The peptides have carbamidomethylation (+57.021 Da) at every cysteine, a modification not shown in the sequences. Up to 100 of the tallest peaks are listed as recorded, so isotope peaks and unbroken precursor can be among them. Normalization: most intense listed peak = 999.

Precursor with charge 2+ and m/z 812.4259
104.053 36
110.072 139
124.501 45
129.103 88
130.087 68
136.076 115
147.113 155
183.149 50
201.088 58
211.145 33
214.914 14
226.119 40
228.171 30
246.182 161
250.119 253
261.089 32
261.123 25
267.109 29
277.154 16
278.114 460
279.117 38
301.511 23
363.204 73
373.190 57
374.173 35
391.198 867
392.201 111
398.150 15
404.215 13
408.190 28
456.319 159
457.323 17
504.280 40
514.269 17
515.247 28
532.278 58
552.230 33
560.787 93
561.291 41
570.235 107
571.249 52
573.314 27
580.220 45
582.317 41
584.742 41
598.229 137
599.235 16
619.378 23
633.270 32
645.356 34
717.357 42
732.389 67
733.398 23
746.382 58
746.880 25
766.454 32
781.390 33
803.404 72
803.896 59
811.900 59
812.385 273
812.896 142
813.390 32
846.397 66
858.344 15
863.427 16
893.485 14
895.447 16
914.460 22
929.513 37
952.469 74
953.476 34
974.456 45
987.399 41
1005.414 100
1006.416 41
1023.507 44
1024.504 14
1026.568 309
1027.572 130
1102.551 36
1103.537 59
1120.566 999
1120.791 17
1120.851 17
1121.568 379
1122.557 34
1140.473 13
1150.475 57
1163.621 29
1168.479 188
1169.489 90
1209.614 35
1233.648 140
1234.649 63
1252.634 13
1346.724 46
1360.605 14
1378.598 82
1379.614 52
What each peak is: 1120.566 y_10; 391.198 b_3; 278.114 b_2; 1121.568 y_10 13C; 250.119 a_2; 147.113 y_1; 1233.648 y_11; 136.076 imm Y; 392.201 b_3 13C; 560.787 y_10 2+; 129.103 y_1-H2O; 952.469 y_8; 363.204 a_3; 130.087 y_1-NH3; 732.389 y_6; 1234.649 y_11 13C; 1103.537 y_10-NH3; 532.278 y_4; 373.190 b_3-H2O; 183.149 internal LP-CO; 1346.724 y_12; 1023.507 y_9; 561.291 y_10 2+ 13C; 504.280 b_4; 226.119 internal PAG; 279.117 b_2 13C; 1102.551 y_10-H2O; 374.173 b_3-NH3; 645.356 y_5; 953.476 y_8 13C; 211.145 internal LP; 261.089 b_2-NH3; 515.247 y_4-NH3; 733.398 y_6 13C; 514.269 y_4-H2O; 895.447 y_7; 277.154 internal YL; 1024.504 y_9 13C; 404.215 y_3
Best match: NYLLPAGYSLQEQK
Match confidence: very high
Precursor error: +4.2 ppm
Bonds covered: 11 of 13
From protein: TP53-binding protein 1 (TP53BP1, A0A8V0X611)
Location: 1773-1786
Protein's organism: Gallus gallus
Measured neutral mass: 1622.837 Da
Residues the ladder does not order: N1-Y2, E12-Q13
Looks chimeric with: EAMEHPYFYPIVK (2+, m/z 812.40): 201.088 b_2; 246.182 y_2; 456.319 y_4; 598.229 b_5; 619.378 y_5; 766.454 y_6; 858.344 b_7; 929.513 y_7; 1005.414 b_8; 1026.568 y_8; 1163.621 y_9; 1168.479 b_9

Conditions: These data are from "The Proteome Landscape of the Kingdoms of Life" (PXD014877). The sample: organism: Gallus gallus; fraction: high-pH fraction 7. The peptides result from digestion with trypsin. Acquisition details: instrument Q Exactive, fragmentation HCD.